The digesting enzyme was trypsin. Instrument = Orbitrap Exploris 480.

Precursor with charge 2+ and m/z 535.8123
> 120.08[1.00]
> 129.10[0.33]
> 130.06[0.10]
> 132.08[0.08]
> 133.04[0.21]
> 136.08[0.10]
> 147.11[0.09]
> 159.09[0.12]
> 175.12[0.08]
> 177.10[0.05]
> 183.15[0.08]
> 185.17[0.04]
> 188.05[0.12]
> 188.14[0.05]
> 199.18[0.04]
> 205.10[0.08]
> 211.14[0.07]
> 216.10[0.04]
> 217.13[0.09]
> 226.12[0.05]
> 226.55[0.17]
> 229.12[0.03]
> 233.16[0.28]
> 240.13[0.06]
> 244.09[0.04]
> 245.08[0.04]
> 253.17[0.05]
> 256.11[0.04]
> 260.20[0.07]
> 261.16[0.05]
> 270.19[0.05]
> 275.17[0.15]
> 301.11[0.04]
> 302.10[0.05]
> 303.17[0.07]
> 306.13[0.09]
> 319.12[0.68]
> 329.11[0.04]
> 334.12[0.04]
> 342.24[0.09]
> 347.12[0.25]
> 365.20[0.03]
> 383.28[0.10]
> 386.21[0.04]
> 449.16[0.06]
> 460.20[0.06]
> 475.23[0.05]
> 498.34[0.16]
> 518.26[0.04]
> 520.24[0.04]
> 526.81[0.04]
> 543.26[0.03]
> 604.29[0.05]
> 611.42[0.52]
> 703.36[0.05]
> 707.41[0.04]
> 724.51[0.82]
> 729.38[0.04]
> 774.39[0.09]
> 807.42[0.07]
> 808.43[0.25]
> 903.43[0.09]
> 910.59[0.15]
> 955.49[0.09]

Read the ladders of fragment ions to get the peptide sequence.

Neutral precursor mass: 1069.610 Da, from m/z 535.8123 at charge 2+.

y ladder as read from the C-terminus, with water plus a proton (19.018) as the base:
y ion 342.24: +323.22 = an open gap
y ion 498.34: +156.10 = R
y ion 611.42: +113.08 = L/I
y ion 724.51: +113.09 = L/I
y ion 910.59: +186.08 = W
End of the y ladder to MH+: 160.03 = C(+57.02)

b-ion series, N-terminus onward, starting at 1.007 (a proton):
b2 347.12: +346.11 = a gap consistent with C(+57.02) + W
b3 460.20: +113.08 = L/I
b5 729.38: +269.18 = a gap consistent with L/I + R
Step from the final b ion to the whole peptide (MH+ - H2O): 323.23 = an open gap

These singly charged ions give only part of the sequence: C[Carbamidomethyl]WLLR(323.22 Da). Leu and Ile weigh the same, so both are written L.

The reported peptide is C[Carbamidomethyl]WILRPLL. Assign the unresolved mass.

Gap 323.22 -> PLL (323.221)
The peptide's calculated mass is 1069.611 Da.

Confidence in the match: confident, 98%
What each peak is:
mz,ion
724.51,y6
319.12,a2
611.42,y5
808.43,b6-H2O
347.12,b2
133.04,a1
498.34,y4
910.59,y7
159.09,immonium W
383.28,int(ILR)
342.24,y3
183.15,int(PL-CO)
211.14,int(PL)
460.20,b3
270.19,int(LR)
729.38,b5
526.81,precursor-H2O++
329.11,b2-H2O
365.20,b5++